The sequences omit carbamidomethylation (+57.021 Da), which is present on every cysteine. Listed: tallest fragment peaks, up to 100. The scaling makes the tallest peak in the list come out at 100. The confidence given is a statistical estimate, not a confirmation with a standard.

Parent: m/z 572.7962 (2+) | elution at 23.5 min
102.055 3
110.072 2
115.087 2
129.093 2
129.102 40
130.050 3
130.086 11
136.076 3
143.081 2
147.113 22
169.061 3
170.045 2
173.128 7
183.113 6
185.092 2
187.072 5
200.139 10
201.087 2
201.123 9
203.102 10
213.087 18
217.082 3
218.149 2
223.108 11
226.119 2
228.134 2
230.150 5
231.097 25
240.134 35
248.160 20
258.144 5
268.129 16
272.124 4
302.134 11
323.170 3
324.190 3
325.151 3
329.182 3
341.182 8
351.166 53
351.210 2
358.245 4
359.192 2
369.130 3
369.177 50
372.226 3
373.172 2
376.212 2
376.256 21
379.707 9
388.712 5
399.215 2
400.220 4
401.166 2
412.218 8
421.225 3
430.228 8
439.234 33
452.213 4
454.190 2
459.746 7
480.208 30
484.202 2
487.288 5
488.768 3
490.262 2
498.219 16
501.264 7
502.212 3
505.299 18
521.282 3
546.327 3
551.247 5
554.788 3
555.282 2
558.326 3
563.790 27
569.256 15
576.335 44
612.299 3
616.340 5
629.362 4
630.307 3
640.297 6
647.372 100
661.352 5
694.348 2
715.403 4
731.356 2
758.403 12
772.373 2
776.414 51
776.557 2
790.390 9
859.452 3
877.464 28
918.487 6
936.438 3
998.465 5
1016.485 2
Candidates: {"[Gln->pyro-Glu]-QGVTEAAEKTK": "99%"}
Mods: cyclisation to pyroglutamate on the N-terminus
Chemical formula: C48H81N13O19
Cleavages seen: 9 of 10
Neutral mass: 1143.578 Da
Annotated peaks: 102.055 immonium E; 115.087 int AA-CO; 129.102 y1-H2O; 130.086 y1-NH3; 143.081 int AA; 147.113 y1; 169.061 b2; 173.128 int VT-CO; 183.113 int VT-H2O; 201.087 int EA; 201.123 int VT; 203.102 int TE-CO; 213.087 int TE-H2O; 230.150 y2-H2O; 231.097 int TE; 240.134 a3; 248.160 y2; 258.144 int EK; 268.129 b3; 272.124 int EAA; 302.134 int TEA; 324.190 y6++; 329.182 int AEK; 341.182 a4; 351.166 b4-H2O; 358.245 y3-H2O; 359.192 int EKT; 369.177 b4; 373.172 int TEAA; 376.256 y3; 379.707 y7-H2O++; 388.712 y7++; 400.220 int AAEK; 401.166 int EAAE; 430.228 y8-H2O++; 439.234 y8++; 480.208 b5-H2O; 487.288 y4-H2O; 488.768 y9++; 498.219 b5; 505.299 y4; 551.247 b6-H2O; 558.326 y5-H2O; 563.790 parent-H2O++; 569.256 b6; 576.335 y5; 612.299 a7; 629.362 y6-H2O; 640.297 b7; 647.372 y6; 758.403 y7-H2O; 776.414 y7; 859.452 y8-H2O; 877.464 y8
Likely also present: NLKEDGISAAK, 2+, precursor 573.31. Ions: 218.149 y2; 228.134 b2; 546.327 y6; 661.352 y7; 790.390 y8; 918.487 y9

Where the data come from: The sample was obtained from Homo sapiens. Digestion: trypsin. The spectra were recorded with HCD fragmentation.